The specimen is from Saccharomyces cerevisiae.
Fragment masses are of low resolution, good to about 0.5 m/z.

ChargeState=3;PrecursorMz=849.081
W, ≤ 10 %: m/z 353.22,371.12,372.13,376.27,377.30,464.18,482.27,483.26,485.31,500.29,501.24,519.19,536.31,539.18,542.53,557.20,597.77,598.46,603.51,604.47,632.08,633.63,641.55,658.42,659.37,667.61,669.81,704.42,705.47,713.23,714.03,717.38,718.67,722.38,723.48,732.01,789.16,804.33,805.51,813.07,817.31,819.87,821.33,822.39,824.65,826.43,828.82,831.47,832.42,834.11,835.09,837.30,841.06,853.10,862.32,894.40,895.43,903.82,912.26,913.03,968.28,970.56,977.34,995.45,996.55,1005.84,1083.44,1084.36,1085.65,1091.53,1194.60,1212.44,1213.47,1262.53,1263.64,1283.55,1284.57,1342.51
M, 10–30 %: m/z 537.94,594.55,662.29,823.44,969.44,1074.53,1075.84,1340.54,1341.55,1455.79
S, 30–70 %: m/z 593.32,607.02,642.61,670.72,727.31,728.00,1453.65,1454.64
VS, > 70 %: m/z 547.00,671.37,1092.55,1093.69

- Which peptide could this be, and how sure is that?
  (tmt)-GEQDYFNEAGIPTATEGC(cam)K(tmt) - very high, 99%

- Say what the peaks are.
  376.27 is y1 | 377.30 is y1 iso1 | 536.31 is y2 | 547.00 is y8²⁺ | 593.32 is y3 | 603.51 is y9²⁺ | 632.08 is y10²⁺ | 633.63 is b9-H2O²⁺ or b9-NH3²⁺ | 642.61 is b9²⁺ | 662.29 is b10-H2O²⁺ or b10-NH3²⁺ | 667.61 is y11²⁺ | 670.72 is b10²⁺ | 704.42 is y4-H2O | 705.47 is y4-H2O iso1 | 722.38 is y4 | 723.48 is y4 iso1 | 727.31 is b11²⁺ | 822.39 is b5 | 823.44 is y5 | 894.40 is y6 | 895.43 is y6 iso1 | 969.44 is b6 | 970.56 is b6 iso1 | 1074.53 is y8-H2O | 1083.44 is b7 | 1084.36 is b7 iso1 | 1085.65 is b18²⁺ | 1092.55 is y8 | 1093.69 is y8 iso1 | 1212.44 is b8 | 1213.47 is b8 iso1 | 1283.55 is b9 | 1284.57 is b9 iso1 | 1340.54 is b10 | 1341.55 is b10 iso1 | 1453.65 is b11 | 1454.64 is b11 iso1

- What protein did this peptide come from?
  Mitochondrial genome maintenance protein MGM101 (MGM101, P32787), residues 191 to 209.

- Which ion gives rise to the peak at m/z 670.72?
  The peak at m/z 670.72 comes from b10²⁺, that is, the first 10 residues (GEQDYFNEAG), charge 2+.

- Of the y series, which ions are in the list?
  y1, y2, y3, y4, y5, y6, y8, y9, y10 and y11.